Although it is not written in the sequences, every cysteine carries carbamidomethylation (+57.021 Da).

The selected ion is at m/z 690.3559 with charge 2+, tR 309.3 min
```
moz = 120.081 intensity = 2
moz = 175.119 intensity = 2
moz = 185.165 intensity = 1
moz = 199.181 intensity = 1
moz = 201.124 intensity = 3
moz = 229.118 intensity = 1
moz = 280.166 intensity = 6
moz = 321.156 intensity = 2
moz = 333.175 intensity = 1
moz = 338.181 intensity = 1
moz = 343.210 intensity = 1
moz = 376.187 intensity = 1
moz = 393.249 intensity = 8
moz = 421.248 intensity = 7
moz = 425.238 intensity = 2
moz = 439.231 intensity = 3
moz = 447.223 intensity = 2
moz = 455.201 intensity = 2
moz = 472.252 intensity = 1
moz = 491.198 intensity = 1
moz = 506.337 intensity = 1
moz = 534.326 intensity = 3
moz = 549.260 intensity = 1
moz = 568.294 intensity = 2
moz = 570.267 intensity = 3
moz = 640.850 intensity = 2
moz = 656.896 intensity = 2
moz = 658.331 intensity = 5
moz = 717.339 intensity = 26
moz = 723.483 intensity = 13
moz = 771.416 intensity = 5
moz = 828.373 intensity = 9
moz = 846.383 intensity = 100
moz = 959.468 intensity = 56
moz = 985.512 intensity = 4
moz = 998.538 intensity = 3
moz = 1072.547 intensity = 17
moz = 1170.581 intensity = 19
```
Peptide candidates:
* (pyro)-QPVLIEFMTYR (secure)
Chemical formula: C65H98N14O17S
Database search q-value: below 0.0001
Peaks accounted for:
```
moz = 120.081 intensity = 2 label = F immonium
moz = 175.119 intensity = 2 label = y(1)+
moz = 185.165 intensity = 1 label = none
moz = 199.181 intensity = 1 label = none
moz = 201.124 intensity = 3 label = none
moz = 229.118 intensity = 1 label = none
moz = 280.166 intensity = 6 label = a(3)+
moz = 321.156 intensity = 2 label = y(2)-NH3+
moz = 333.175 intensity = 1 label = none
moz = 338.181 intensity = 1 label = y(2)+
moz = 343.210 intensity = 1 label = none
moz = 376.187 intensity = 1 label = none
moz = 393.249 intensity = 8 label = a(4)+
moz = 421.248 intensity = 7 label = b(4)+
moz = 425.238 intensity = 2 label = none
moz = 439.231 intensity = 3 label = y(3)+
moz = 447.223 intensity = 2 label = none
moz = 455.201 intensity = 2 label = none
moz = 472.252 intensity = 1 label = none
moz = 491.198 intensity = 1 label = none
moz = 506.337 intensity = 1 label = a(5)+
moz = 534.326 intensity = 3 label = b(5)+
moz = 549.260 intensity = 1 label = none
moz = 568.294 intensity = 2 label = none
moz = 570.267 intensity = 3 label = y(4)+
moz = 640.850 intensity = 2 label = none
moz = 656.896 intensity = 2 label = none
moz = 658.331 intensity = 5 label = none
moz = 717.339 intensity = 26 label = y(5)+
moz = 723.483 intensity = 13 label = none
moz = 771.416 intensity = 5 label = none
moz = 828.373 intensity = 9 label = y(6)-H2O+
moz = 846.383 intensity = 100 label = y(6)+
moz = 959.468 intensity = 56 label = y(7)+
moz = 985.512 intensity = 4 label = none
moz = 998.538 intensity = 3 label = none
moz = 1072.547 intensity = 17 label = y(8)+
moz = 1170.581 intensity = 19 label = none
```

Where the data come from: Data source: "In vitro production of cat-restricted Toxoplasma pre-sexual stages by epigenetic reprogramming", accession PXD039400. Species in the dataset: Homo sapiens and Toxoplasma gondii RH. Experimental condition: strain: RH AP2XII-1 mAID / AP2XI-2 mAID; material: infected human foreskin fibroblast cells; genotype: AP2XII-1 and AP2XI-2 conditional double knockdown (auxin-inducible degron); treatment: indole-3-acetic acid (AP2 depletion); time: 48 h; medium: DMEM with 10% fetal bovine serum. The protease used was trypsin. Spectra were acquired on Q Exactive HF.